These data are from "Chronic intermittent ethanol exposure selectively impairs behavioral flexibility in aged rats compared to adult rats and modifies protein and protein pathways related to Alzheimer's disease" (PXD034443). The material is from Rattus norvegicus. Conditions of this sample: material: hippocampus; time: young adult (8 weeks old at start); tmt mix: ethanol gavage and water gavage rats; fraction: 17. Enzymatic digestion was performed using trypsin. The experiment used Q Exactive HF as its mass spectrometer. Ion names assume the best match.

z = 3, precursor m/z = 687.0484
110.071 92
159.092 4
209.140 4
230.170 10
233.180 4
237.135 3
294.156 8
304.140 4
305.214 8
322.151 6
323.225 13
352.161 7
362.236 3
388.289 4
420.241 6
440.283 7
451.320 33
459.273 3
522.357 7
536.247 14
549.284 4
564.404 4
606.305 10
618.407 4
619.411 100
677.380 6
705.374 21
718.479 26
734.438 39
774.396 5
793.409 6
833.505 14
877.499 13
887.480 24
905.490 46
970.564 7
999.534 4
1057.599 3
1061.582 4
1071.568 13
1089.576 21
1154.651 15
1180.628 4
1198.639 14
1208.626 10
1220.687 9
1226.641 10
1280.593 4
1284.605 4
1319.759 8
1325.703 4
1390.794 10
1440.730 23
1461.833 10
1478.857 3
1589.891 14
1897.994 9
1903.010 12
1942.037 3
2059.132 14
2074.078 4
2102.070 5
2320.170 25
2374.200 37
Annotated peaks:
y3 619.411
immonium H 110.071
b6 905.490
y4 734.438
y1 451.320
b6-H2O 887.480
b11 1440.730
b8 1089.576
b4 705.374
y8 1154.651
p 2059.132
internal PSHVD 536.247
a9 1198.639
y5 833.505
b8-H2O 1071.568
a6 877.499
b9 1226.641
b3 606.305
b9-H2O 1208.626
intact tag 305.214
internal HVD 352.161
y2 522.357
y6 970.564
b1 420.241
a4 677.380
internal PSH 322.151
b5-H2O 774.396
b10 1325.703
b2 549.284
internal HV-CO 209.140
internal PSH-H2O 304.140
a8 1061.582
internal HV 237.135
y7 1057.599
Shortlist: {"[+304.2071]-DEGVSLPSHVDPAK[+304.2071]": "99%"}
PTMs: a TMTpro tag on the N-terminus and a TMTpro tag on K14 | Chemical formula: C78[13C]14H149N19[15N]4O29 | Calculated monoisotopic mass: 2058.1243 Da | Mass error: -0.4 ppm | Intensity explained: 70% | Source protein: Tight junction protein ZO-1 (Tjp1, A0A0G2K2P5) | Protein's organism: Rattus norvegicus | Observed mass: 2058.123 Da